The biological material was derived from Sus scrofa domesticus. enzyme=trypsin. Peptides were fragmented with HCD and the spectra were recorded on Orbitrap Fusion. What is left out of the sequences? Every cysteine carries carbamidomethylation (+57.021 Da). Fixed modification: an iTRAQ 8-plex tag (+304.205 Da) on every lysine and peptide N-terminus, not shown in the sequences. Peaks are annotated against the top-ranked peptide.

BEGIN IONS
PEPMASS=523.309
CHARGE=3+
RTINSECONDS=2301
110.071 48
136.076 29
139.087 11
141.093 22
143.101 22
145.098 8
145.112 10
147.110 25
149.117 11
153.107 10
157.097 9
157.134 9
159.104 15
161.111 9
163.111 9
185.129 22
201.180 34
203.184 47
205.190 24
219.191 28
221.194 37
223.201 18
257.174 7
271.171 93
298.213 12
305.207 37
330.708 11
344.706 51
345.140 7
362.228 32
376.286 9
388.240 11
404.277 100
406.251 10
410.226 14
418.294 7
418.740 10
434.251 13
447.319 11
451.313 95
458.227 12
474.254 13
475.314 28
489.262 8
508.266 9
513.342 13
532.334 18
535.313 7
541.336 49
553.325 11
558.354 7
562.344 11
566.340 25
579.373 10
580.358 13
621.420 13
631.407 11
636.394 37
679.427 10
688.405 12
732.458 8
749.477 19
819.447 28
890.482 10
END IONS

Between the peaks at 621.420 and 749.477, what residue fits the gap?
The difference is 128.057, which corresponds to glutamine (Q), residue mass 128.059.

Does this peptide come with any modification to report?
No, none to report.

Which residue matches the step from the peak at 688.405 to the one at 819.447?
The gap equals 131.042 and corresponds to methionine (M), which has a residue mass of 131.040.

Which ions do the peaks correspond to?
immonium H at 110.071, b2²⁺ at 271.171, b3²⁺ at 344.706, a1 at 376.286, b1 at 404.277, b4²⁺ at 410.226, y1 at 451.313, b5²⁺ at 474.254, a2 at 513.342, b2 at 541.336, y3 at 621.420, b3 at 688.405, y4-NH3 at 732.458, y4 at 749.477, b4 at 819.447

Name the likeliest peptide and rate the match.
- VHFMQVAK (confidence 0.98)

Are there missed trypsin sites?
No missed sites.